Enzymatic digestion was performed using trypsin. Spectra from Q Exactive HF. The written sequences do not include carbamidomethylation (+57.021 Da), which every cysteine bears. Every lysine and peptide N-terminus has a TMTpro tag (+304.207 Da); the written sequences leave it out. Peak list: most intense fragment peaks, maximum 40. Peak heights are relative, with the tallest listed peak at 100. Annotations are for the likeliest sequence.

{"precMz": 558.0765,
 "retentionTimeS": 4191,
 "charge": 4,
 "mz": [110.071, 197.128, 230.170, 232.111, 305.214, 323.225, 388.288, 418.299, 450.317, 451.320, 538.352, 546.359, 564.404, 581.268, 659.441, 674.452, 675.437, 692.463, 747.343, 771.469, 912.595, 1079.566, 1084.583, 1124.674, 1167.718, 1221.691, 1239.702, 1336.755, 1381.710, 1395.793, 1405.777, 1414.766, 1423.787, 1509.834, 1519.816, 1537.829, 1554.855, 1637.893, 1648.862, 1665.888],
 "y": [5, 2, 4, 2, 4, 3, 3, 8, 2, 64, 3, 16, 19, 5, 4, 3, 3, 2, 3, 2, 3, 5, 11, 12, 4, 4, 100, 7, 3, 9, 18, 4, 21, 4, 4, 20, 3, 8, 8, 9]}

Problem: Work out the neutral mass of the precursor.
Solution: The calculation (m/z − 1.00728) × 4 returns 2228.277 Da.

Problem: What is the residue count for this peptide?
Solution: Peptide length = 14 residues.

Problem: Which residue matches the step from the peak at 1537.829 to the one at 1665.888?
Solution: The gap amounts to 128.059; the matching residue is glutamine (Q) at residue mass 128.059.

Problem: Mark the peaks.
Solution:
  305.214 cleaved tag
  418.299 b1
  451.320 y1
  546.359 b2
  564.404 y2
  581.268 int PRPDD
  659.441 b3
  674.452 y3-H2O
  675.437 y3-NH3
  692.463 y3
  912.595 b5
  1124.674 b7
  1221.691 b8-H2O
  1239.702 b8
  1336.755 b9
  1395.793 a10
  1405.777 b10-H2O
  1423.787 b10
  1509.834 a11
  1519.816 b11-H2O
  1537.829 b11
  1637.893 a12
  1648.862 b12-NH3
  1665.888 b12

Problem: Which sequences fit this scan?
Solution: IQIPRPDDPSNQIK (prob. 99%)

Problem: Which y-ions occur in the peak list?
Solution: y1, y2 and y3.

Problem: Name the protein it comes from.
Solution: Vigilin (Hdlbp, Q9Z1A6), residues 184 to 197.